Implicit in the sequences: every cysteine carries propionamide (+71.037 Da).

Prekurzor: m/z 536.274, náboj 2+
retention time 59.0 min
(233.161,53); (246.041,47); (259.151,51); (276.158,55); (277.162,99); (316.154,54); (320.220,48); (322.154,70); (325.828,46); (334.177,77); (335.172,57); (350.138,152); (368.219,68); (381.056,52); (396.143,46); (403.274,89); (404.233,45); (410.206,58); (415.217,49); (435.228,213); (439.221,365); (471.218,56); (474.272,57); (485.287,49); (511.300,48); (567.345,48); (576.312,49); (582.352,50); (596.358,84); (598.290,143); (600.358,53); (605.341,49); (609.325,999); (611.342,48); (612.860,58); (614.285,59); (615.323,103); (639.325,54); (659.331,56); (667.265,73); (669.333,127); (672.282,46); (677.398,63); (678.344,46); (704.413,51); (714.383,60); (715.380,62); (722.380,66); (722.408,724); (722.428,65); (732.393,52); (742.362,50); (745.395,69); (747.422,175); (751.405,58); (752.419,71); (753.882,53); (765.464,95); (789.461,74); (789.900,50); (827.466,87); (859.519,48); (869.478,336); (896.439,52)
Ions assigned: 276.158 -> y2 | 439.221 -> y3 | 609.325 -> y5 | 722.408 -> y6 | 869.478 -> y7 | 350.138 -> b3 | 615.323 -> b6-18 | 334.177 -> internal GLY
Top candidate: SDFLGLYEK (99%)
Modifications: none; Chemical formula: C50H74N10O16; Theoretical neutral mass: 1070.5284 Da; Protein: Sorting nexin-1 (SNX1, Q13596); Location: 188-196; Measured neutral mass: 1070.533 Da; Cleavage: one end was not made by the enzyme

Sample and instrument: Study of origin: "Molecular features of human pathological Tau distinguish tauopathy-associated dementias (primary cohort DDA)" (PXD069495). Material from Homo sapiens was analysed. The sample: material: cerebral cortex; clinical group: Alzheimer disease; extract: sarkosyl-insoluble fraction. Proteolytic enzyme: trypsin. MS instrument: timsTOF Pro.